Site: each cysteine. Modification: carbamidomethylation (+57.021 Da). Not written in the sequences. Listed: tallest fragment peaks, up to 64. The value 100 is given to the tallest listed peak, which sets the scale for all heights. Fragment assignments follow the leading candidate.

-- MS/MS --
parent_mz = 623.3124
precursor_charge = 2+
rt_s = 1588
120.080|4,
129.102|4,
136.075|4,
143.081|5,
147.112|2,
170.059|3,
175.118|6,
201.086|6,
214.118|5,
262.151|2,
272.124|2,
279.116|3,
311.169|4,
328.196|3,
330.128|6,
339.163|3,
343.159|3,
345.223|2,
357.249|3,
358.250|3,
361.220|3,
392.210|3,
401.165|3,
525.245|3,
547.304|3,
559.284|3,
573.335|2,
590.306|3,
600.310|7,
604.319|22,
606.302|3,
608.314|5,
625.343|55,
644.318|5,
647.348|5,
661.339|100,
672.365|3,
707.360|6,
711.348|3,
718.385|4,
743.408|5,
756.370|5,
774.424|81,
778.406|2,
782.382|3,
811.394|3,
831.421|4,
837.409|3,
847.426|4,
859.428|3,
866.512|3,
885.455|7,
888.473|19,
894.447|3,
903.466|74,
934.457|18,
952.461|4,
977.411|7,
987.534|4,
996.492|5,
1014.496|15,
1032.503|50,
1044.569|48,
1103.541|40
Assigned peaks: 661.34 (y6); 774.42 (y7); 903.47 (y8); 1032.50 (y9); 1103.54 (y10); 604.32 (y5); 1014.50 (y9-H2O); 885.46 (y8-H2O); 175.12 (y1); 201.09 (int AE); 330.13 (int AEE); 143.08 (b2); 644.32 (y6-NH3); 214.12 (b3); 343.16 (b4); 361.22 (y3); 401.17 (int AAEE); 262.15 (y2); 272.12 (int AAE)
Candidate: AAAEELGGWVSR
ID confidence: very strong
Close rivals: -
Elemental formula: C54H84N16O18
Monoisotopic mass: 1244.6149 Da
Intensity explained: 60%
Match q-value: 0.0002
Neutral mass: 1244.610 Da
Order taken from the database: G8-W9

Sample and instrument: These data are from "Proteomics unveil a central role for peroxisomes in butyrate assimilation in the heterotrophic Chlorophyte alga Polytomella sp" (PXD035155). The sample originates from Polytomella sp. SAG 198.80. Conditions of this sample: strain: SAG 198.80; material: cells; medium: HBP medium with butyrate (1 gC/L); time: exponential growth phase. The peptides come from proteins digested with trypsin. Acquisition instrument: Q Exactive HF.